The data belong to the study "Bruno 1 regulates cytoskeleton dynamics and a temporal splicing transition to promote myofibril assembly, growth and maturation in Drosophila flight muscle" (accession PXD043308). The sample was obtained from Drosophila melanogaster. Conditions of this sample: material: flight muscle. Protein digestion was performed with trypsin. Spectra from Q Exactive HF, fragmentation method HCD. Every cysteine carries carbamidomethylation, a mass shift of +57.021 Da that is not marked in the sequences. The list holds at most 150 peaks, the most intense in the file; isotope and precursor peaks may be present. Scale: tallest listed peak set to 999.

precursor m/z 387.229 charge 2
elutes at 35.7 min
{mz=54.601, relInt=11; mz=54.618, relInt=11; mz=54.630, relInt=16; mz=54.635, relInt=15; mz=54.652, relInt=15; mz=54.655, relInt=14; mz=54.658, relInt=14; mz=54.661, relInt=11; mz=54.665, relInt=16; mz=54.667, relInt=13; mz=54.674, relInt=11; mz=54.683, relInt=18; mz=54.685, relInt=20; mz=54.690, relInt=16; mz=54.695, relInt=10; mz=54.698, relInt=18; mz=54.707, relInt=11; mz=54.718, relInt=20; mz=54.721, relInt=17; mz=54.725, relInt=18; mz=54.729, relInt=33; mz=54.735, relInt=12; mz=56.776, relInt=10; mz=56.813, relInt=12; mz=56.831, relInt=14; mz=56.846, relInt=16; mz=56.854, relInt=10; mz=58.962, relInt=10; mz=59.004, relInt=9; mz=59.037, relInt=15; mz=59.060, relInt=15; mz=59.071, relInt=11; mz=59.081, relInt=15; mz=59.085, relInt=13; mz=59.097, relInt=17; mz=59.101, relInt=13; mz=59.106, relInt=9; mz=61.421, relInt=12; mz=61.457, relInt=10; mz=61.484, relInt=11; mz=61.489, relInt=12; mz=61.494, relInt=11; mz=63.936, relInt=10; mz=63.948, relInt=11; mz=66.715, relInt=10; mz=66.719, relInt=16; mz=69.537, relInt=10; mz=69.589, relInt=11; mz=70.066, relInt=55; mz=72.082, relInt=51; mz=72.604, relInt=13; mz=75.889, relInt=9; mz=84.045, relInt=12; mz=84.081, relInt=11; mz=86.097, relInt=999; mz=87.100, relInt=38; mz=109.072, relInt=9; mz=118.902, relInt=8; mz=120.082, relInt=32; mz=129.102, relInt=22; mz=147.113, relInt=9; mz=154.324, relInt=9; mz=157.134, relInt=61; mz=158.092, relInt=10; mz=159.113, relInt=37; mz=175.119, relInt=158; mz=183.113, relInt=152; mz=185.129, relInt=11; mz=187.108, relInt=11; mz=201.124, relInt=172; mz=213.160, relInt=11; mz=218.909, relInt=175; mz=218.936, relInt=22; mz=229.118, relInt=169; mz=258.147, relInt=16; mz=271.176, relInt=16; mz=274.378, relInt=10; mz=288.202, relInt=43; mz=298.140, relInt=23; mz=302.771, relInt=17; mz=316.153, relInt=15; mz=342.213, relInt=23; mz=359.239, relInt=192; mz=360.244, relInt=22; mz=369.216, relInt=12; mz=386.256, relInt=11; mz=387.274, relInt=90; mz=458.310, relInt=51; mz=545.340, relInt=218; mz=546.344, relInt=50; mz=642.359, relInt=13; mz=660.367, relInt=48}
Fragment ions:
Imm-V 72.08
Imm-L/I 86.10
Imm-L/I 13C 87.10
int. AI-CO 157.13
y1-NH3 158.09
int. SV-CO 159.11
y1 175.12
int. AI 185.13
int. SV 187.11
a2 201.12
b2 229.12
int. SVA 258.15
y2-NH3 271.18
y2 288.20
b3-H2O 298.14
b3 316.15
y3-NH3 342.21
y3 359.24
y3 13C 360.24
y4 458.31
y5 545.34
y5 13C 546.34
y6-H2O 642.36
y6 660.37
Best candidate: LDSVAIR
Certainty: 99%
Monoisotopic mass: 772.4443 Da; Share of listed intensity explained: 65%; Backbone bonds with an ion: 6 of 6; Precursor neutral mass: 772.443 Da